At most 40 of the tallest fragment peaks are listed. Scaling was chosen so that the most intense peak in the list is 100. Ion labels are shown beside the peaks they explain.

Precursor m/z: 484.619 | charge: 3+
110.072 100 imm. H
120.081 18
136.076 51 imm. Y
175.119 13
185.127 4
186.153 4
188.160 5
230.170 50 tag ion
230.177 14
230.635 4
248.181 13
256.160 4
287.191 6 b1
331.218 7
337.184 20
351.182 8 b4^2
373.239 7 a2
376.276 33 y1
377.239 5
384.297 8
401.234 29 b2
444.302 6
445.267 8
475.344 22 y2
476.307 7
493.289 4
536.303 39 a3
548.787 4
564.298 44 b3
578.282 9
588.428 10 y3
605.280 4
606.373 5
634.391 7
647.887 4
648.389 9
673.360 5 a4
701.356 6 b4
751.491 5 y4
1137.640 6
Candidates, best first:
- [TMT6plex]-GNYHYLVK[TMT6plex] (99%)
PTMs: a TMT 6/10/11-plex tag on the N-terminus and a TMT 6/10/11-plex tag on K8 | Calculated monoisotopic mass: 1450.8338 Da | Cleavages seen: 7 of 7 | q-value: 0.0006 | Organism: Homo sapiens | Precursor neutral mass: 1450.835 Da

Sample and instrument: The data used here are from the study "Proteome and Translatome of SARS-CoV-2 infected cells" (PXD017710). Derived from Homo sapiens. Sample details: run type: fraction series; material: cells; fraction: 5. Proteolysis was carried out with trypsin. Precursors were fragmented using HCD; instrument: Q Exactive HF.